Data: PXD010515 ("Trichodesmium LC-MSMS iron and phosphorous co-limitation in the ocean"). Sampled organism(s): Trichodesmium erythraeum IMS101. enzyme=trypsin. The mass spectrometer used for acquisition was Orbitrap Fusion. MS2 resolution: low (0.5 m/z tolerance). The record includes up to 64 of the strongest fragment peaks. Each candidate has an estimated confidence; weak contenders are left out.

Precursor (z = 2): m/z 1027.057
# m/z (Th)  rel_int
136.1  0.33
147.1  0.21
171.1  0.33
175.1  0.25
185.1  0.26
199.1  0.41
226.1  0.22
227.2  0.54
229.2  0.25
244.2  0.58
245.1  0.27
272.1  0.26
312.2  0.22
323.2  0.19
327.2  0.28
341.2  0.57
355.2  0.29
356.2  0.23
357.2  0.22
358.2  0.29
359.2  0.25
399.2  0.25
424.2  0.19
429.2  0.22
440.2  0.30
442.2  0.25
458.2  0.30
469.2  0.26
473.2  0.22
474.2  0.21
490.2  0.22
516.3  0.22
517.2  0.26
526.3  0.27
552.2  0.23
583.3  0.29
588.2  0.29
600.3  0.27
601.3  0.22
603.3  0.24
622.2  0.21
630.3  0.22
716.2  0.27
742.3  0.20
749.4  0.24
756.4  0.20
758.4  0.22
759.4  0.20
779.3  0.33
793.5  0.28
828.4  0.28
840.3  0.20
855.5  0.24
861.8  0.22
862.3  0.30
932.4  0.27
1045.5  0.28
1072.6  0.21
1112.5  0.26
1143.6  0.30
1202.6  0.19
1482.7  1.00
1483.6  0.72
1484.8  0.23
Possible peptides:
- ISGLTVPELAQEVISFHGR | highly likely, 90%
Modified residues: none; Formula: C92H149N25O28; Monoisotopic mass: 2052.1004 Da; Explained intensity: 20%; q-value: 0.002; Protein: glutamate synthase (ferredoxin) (Tery_0466, Q119A1); Species: Trichodesmium erythraeum; Observed mass: 2052.099 Da; Stretches of unproven order: I1-V6, P7-L9, Q11-V13, F16-G18
Assignments: 175.1 = y1; 516.3 = y4; 603.3 = y5; 716.2 = y6; 779.3 = b8-H2O; 1072.6 = y9; 1143.6 = y10; 1482.7 = y13; 1483.6 = y13 isotope